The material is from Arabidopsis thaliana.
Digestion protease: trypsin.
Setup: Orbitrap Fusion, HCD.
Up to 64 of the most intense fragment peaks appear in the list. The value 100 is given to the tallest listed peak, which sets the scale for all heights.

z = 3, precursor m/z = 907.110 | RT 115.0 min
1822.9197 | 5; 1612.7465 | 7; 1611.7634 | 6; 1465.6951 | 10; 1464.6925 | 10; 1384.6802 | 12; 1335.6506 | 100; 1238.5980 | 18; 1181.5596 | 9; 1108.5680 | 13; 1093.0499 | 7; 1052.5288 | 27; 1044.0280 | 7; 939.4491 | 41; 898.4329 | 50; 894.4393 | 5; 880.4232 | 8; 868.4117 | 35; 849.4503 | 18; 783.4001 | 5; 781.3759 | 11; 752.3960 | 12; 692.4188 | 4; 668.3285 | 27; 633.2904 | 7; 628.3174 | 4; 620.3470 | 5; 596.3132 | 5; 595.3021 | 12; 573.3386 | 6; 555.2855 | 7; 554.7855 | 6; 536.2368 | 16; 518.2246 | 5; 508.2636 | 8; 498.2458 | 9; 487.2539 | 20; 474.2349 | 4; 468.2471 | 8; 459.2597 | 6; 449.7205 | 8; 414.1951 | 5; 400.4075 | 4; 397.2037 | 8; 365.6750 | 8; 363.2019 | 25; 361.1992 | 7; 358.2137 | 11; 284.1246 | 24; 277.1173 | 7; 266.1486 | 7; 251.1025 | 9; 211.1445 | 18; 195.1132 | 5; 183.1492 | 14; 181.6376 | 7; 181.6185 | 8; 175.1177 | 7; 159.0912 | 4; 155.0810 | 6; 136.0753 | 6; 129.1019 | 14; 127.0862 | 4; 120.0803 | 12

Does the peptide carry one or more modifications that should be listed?
Nope.

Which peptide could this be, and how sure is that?
DYKEPPPAPLFEPGELASWSFWR
P(correct): 0.99

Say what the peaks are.
| m/z | ion |
|---|---|
| 120.0803 | imm. F |
| 127.0862 | int(PG-28) |
| 136.0753 | imm. Y |
| 155.0810 | int(PG) |
| 159.0912 | imm. W |
| 175.1177 | y1 |
| 183.1492 | int(PL-28) |
| 195.1132 | int(PP) |
| 211.1445 | int(PL) |
| 251.1025 | a2 |
| 266.1486 | int(PPA) |
| 277.1173 | int(FE) |
| 284.1246 | int(EPG) |
| 358.2137 | int(PLF) |
| 361.1992 | y2 |
| 363.2019 | int(PPPA) |
| 365.6750 | b6^2 |
| 449.7205 | b8^2 |
| 468.2471 | int(PGELA) |
| 487.2539 | int(PLFE) |
| 498.2458 | b9^2 |
| 508.2636 | y3 |
| 518.2246 | b4-18 |
| 536.2368 | b4 |
| 554.7855 | b10^2 |
| 555.2855 | b10^2+i |
| 573.3386 | int(PPPAPL) |
| 595.3021 | y4 |
| 628.3174 | b11^2 |
| 633.2904 | b5 |
| 668.3285 | y11^2 |
| 781.3759 | y5 |
| 868.4117 | y6 |
| 880.4232 | b8-18 |
| 898.4329 | b8 |
| 939.4491 | y7 |
| 1044.0280 | y18^2 |
| 1052.5288 | y8 |
| 1108.5680 | b10 |
| 1238.5980 | y10 |
| 1335.6506 | y11 |
| 1384.6802 | b12 |
| 1464.6925 | y12 |
| 1465.6951 | y12+i |
| 1611.7634 | y13 |